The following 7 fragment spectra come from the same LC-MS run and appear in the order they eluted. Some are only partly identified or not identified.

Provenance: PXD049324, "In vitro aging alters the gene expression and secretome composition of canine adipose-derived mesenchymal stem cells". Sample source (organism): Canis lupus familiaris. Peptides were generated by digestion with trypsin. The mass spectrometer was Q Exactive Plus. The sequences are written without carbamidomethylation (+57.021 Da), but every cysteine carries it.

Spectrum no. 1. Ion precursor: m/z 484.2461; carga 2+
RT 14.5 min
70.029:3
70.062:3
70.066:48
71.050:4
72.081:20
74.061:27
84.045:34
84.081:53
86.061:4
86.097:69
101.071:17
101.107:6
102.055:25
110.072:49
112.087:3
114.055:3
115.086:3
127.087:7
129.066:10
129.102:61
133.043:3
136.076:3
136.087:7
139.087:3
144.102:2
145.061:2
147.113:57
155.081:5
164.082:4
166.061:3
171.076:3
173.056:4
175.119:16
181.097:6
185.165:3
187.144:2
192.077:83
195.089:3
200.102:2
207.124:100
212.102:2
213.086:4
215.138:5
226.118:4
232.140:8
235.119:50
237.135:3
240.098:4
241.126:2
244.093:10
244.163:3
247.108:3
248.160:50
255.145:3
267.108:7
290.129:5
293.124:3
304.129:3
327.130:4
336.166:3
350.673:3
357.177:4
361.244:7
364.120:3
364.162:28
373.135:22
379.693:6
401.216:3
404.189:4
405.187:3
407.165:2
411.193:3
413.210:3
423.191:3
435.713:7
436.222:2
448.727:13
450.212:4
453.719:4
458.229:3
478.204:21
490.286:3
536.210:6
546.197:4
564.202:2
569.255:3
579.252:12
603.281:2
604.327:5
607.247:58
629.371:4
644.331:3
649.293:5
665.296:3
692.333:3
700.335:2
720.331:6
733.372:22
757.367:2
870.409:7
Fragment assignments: 70.066 -> a1 | 74.061 -> imm(T) | 84.045 -> imm(E-H2O) | 84.081 -> imm(K-NH3) | 86.097 -> imm(L/I) | 101.107 -> imm(K) | 102.055 -> imm(E) | 110.072 -> imm(H) | 129.102 -> y1-H2O | 147.113 -> y1 | 187.144 -> int IT-CO | 207.124 -> a2 | 215.138 -> int IT | 235.119 -> b2 | 237.135 -> y4-NH3^2 | 244.093 -> int EN | 248.160 -> y2 | 267.108 -> int HE | 304.129 -> b5^2 | 336.166 -> a3 | 357.177 -> int NEI | 361.244 -> y3 | 364.162 -> b3 | 373.135 -> int ENE | 411.193 -> b7^2 | 450.212 -> a4 | 478.204 -> b4 | 490.286 -> y4 | 579.252 -> a5 | 604.327 -> y5 | 607.247 -> b5 | 692.333 -> a6 | 720.331 -> b6 | 733.372 -> y6
Assignment: (+26)-AHENEITK
Est. probability: 80%

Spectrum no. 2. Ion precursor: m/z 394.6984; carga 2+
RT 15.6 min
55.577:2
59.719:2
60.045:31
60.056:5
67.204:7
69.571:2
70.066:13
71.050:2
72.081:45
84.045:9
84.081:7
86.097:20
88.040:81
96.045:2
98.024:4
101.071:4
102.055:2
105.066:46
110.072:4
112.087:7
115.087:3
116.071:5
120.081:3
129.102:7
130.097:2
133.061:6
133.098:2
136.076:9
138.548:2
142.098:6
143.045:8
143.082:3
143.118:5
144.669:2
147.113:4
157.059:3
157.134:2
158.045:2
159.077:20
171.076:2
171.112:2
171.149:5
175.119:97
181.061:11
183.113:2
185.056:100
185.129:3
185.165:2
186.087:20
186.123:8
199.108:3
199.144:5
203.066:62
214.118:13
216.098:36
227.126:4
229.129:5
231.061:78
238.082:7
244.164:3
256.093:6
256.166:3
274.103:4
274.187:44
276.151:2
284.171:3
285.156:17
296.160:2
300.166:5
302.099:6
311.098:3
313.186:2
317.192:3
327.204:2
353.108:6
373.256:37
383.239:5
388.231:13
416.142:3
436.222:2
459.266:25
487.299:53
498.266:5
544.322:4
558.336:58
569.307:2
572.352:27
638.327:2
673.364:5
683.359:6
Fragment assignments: 72.081 -> imm(V) | 88.040 -> a1 | 112.087 -> imm(R-NH3) | 171.149 -> int VV-CO | 175.119 -> y1 | 186.087 -> int AN | 186.123 -> int NV-CO | 199.144 -> int VV | 203.066 -> a2 | 214.118 -> int NV | 231.061 -> b2 | 274.103 -> a3 | 274.187 -> y2 | 285.156 -> int ANV | 302.099 -> b3 | 313.186 -> int NVV | 373.256 -> y3 | 416.142 -> b4 | 487.299 -> y4 | 558.336 -> y5 | 673.364 -> y6
Assignment: DDANVVR
Est. probability: 99%

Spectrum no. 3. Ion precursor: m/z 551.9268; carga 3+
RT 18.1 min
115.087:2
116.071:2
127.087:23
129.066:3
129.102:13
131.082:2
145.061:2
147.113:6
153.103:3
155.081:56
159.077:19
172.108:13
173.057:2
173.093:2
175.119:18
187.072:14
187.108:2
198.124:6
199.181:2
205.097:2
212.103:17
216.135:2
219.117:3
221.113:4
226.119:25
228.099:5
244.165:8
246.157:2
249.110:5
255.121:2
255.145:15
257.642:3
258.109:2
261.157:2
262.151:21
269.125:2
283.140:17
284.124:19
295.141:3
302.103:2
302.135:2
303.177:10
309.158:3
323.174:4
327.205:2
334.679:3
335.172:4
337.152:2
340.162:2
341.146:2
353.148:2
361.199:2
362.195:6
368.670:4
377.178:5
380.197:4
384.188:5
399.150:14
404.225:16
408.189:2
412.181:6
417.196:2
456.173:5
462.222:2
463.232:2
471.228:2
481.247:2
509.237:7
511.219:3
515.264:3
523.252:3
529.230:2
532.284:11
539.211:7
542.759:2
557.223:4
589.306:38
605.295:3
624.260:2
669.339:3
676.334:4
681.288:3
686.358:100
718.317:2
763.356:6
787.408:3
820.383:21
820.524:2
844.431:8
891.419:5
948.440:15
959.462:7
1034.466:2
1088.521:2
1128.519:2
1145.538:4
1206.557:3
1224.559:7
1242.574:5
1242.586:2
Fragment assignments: 159.077 -> a2 | 175.119 -> y1 | 187.072 -> b2 | 226.119 -> int PGA | 246.157 -> y2 | 257.642 -> y5-H2O^2 | 283.140 -> int PGQ | 284.124 -> b3 | 303.177 -> y3 | 323.174 -> int PGAP | 334.679 -> y7-H2O^2 | 335.172 -> y7-NH3^2 | 341.146 -> b4 | 384.188 -> a5 | 404.225 -> y4 | 412.181 -> b5 | 471.228 -> y10-NH3^2 | 509.237 -> b6 | 532.284 -> y5 | 589.306 -> y6 | 686.358 -> y7 | 787.408 -> y8 | 844.431 -> y9 | 1224.559 -> y13-NH3
Assignment: GEPGAPGENGTPGQTGAR via the M+1 peak
Est. probability: 85%
Close rivals: GEPGAPGEN(deam)GTPGQTGAR - 15%

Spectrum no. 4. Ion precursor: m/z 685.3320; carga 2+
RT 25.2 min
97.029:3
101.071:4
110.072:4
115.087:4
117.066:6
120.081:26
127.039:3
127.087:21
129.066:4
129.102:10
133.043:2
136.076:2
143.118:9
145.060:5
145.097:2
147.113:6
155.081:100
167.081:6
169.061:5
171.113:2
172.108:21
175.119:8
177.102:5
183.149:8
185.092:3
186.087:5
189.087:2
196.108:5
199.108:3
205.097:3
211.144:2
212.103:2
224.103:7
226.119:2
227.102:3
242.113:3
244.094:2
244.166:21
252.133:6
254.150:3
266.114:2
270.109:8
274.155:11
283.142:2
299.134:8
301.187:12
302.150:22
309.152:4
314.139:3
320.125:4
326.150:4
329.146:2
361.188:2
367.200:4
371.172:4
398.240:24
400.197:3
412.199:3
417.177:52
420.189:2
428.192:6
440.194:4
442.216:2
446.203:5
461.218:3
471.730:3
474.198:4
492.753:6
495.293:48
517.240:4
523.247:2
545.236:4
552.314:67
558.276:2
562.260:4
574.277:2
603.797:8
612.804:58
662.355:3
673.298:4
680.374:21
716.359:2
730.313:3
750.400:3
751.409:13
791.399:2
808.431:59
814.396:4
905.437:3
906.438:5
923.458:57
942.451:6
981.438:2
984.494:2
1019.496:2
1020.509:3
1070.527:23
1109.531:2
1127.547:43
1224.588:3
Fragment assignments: 101.071 -> imm(Q) | 117.066 -> a2 | 120.081 -> imm(F) | 127.087 -> int PG-CO | 129.066 -> int GA | 129.102 -> y1-H2O | 145.060 -> b2 | 147.113 -> y1 | 155.081 -> int PG | 167.081 -> int SP-H2O | 177.102 -> int GF-CO | 185.092 -> int SP | 186.087 -> int QG | 205.097 -> int GF | 224.103 -> b3-H2O | 242.113 -> b3 | 244.094 -> int DGA | 244.166 -> y2 | 252.133 -> int GPP | 283.142 -> int QGP | 299.134 -> b4 | 301.187 -> y3 | 302.150 -> int PGF | 320.125 -> int GFD | 398.240 -> y4 | 417.177 -> int PGFD | 428.192 -> b5-H2O | 446.203 -> b5 | 474.198 -> int PGFDG | 495.293 -> y5 | 545.236 -> int PGFDGA | 552.314 -> y6 | 603.797 -> y13-H2O^2 | 612.804 -> y13^2 | 680.374 -> y7 | 751.409 -> y8 | 791.399 -> y9-NH3 | 808.431 -> y9 | 906.438 -> y10-NH3 | 923.458 -> y10 | 1070.527 -> y11 | 1109.531 -> y12-H2O | 1127.547 -> y12
Assignment: GSPGFDGAQGPPGPK via the M+1 peak
Est. probability: 99%

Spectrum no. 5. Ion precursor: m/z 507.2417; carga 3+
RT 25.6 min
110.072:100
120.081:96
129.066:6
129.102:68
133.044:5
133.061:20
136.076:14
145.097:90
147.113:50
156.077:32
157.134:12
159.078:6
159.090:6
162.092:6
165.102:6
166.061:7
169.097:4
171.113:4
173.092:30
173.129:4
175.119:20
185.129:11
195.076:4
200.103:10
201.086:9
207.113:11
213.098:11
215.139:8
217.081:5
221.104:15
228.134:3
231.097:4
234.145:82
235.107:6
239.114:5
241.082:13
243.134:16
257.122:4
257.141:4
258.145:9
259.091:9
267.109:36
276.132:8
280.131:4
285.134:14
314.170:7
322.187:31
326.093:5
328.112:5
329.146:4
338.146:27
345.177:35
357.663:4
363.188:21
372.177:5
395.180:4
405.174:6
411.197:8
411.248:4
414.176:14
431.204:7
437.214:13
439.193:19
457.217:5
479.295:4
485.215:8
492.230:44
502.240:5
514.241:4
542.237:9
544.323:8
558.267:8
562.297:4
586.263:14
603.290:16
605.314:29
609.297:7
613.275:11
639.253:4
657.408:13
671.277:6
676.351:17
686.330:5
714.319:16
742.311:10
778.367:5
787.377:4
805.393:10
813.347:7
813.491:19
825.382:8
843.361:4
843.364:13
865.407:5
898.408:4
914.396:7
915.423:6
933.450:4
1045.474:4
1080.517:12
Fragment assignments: 110.072 -> imm(H) | 120.081 -> imm(F) | 129.102 -> y1-H2O | 145.097 -> a2 | 147.113 -> y1 | 157.134 -> int AI-CO | 173.092 -> b2 | 185.129 -> int AI | 201.086 -> int AE | 215.139 -> int IE-CO | 217.081 -> int ES | 231.097 -> int EE-CO | 234.145 -> y2 | 239.114 -> int EH-CO | 241.082 -> int EE-H2O | 243.134 -> int IE | 257.141 -> int HF-CO | 259.091 -> int EE | 267.109 -> int EH | 276.132 -> int FQ | 285.134 -> int HF | 314.170 -> int EAI | 329.146 -> int QEA | 338.146 -> int AEH | 345.177 -> y3-H2O | 357.663 -> b6^2 | 363.188 -> y3 | 372.177 -> int IEE | 405.174 -> int FQE | 411.197 -> a4 | 414.176 -> int EHF | 439.193 -> b4 | 485.215 -> int AEHF | 492.230 -> y4 | 514.241 -> b9^2 | 542.237 -> int EHFQ | 558.267 -> a5 | 586.263 -> b5 | 605.314 -> y5 | 609.297 -> y10^2 | 676.351 -> y6 | 686.330 -> a6 | 714.319 -> b6 | 787.377 -> y7-H2O | 805.393 -> y7 | 843.364 -> b7 | 914.396 -> b8 | 933.450 -> y8 | 1080.517 -> y9
Assignment: TAEHFQEAIEESK via the M+1 peak
Est. probability: 99%

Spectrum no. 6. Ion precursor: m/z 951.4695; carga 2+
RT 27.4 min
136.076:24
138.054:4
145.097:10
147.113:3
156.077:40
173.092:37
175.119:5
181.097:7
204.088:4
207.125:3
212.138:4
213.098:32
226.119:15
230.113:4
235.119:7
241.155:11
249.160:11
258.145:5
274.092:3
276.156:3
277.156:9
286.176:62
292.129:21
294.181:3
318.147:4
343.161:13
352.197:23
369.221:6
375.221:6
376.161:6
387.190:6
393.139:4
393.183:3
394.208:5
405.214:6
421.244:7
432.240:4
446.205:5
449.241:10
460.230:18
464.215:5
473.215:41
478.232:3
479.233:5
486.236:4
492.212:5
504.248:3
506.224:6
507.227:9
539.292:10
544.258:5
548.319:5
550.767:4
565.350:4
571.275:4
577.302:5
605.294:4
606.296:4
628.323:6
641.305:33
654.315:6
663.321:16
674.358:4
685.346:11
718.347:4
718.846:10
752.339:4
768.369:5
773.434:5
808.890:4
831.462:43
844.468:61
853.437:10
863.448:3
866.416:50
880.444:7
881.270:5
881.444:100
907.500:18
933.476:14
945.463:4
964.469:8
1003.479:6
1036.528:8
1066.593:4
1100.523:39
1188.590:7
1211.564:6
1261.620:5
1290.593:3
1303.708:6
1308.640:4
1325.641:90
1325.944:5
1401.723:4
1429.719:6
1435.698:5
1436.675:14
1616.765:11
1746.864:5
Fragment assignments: 136.076 -> imm(Y) | 145.097 -> a2 | 156.077 -> y1 | 173.092 -> b2 | 207.125 -> int PH-CO | 213.098 -> y2 | 226.119 -> int QP | 235.119 -> int PH | 249.160 -> int IY-CO | 277.156 -> int IY | 286.176 -> b3 | 292.129 -> int YQ | 318.147 -> int PYG | 376.161 -> y3 | 394.208 -> int PQPA | 405.214 -> int IYQ | 421.244 -> a4 | 449.241 -> b4 | 460.230 -> int PQPH | 473.215 -> y4 | 486.236 -> int PAPYG | 544.258 -> y5 | 550.767 -> y10^2 | 577.302 -> b5 | 628.323 -> int PHPQPA | 641.305 -> y6 | 663.321 -> y12^2 | 674.358 -> b6 | 685.346 -> int PQPHPQ | 718.846 -> y13-NH3^2 | 752.339 -> y7-NH3 | 808.890 -> y14^2 | 866.416 -> y8 | 881.444 -> b8-H2O | 1003.479 -> y9 | 1036.528 -> b9 | 1100.523 -> y10 | 1211.564 -> y11-NH3 | 1261.620 -> b11 | 1325.641 -> y12 | 1401.723 -> a13 | 1429.719 -> b13 | 1436.675 -> y13-NH3 | 1616.765 -> y14 | 1746.864 -> b16
Assignment: TAIYQPQPHPQPAPYGH
Est. probability: 99%

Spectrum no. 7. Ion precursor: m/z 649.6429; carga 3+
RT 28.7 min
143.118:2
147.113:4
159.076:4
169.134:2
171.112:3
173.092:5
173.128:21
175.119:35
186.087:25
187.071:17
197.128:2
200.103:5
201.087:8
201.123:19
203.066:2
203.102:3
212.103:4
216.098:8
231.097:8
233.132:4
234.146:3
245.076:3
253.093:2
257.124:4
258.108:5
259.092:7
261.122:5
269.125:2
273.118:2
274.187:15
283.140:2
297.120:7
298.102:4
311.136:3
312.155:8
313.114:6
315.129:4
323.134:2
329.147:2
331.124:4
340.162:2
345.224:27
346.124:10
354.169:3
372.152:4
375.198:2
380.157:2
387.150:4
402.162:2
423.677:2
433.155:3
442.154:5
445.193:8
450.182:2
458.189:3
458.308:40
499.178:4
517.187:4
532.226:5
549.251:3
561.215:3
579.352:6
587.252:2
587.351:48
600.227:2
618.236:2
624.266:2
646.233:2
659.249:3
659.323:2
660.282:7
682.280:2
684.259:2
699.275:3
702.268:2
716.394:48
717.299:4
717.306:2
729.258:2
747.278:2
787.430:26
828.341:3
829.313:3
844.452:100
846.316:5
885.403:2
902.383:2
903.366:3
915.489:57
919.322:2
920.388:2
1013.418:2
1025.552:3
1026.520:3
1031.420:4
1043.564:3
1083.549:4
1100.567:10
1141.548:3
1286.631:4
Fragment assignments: 143.118 -> int AV-CO | 159.076 -> int GE-CO | 171.112 -> int AV | 173.092 -> int AE-CO | 173.128 -> a2 | 175.119 -> y1 | 186.087 -> int QG | 187.071 -> int GE | 200.103 -> int QA | 201.087 -> int AE | 201.123 -> b2 | 203.066 -> int DS | 203.102 -> int TE-CO | 216.098 -> int SQ | 231.097 -> int TE | 245.076 -> int ED | 257.124 -> int GQA | 258.108 -> int GAE | 259.092 -> int EE | 273.118 -> int SQG | 274.187 -> y2 | 297.120 -> int QGE-H2O | 312.155 -> b3-H2O | 313.114 -> int DSQ-H2O | 315.129 -> int QGE | 329.147 -> int AGAE | 331.124 -> int DSQ | 345.224 -> y3 | 346.124 -> int TED | 372.152 -> int QGEG | 387.150 -> int GAEE | 402.162 -> int SQGE | 433.155 -> int TEDS | 445.193 -> b4 | 458.308 -> y4 | 532.226 -> b5 | 587.351 -> y5 | 660.282 -> b6 | 716.394 -> y6 | 717.306 -> b7 | 787.430 -> y7 | 828.341 -> b8-H2O | 829.313 -> b8-NH3 | 844.452 -> y8 | 903.366 -> b9 | 915.489 -> y9 | 1013.418 -> b10-H2O | 1026.520 -> y10-NH3 | 1031.420 -> b10 | 1083.549 -> y11-NH3 | 1100.567 -> y11 | 1286.631 -> y13
Assignment: VTEDSQGEGQAGAEELAVR via the M+1 peak
Est. probability: 99%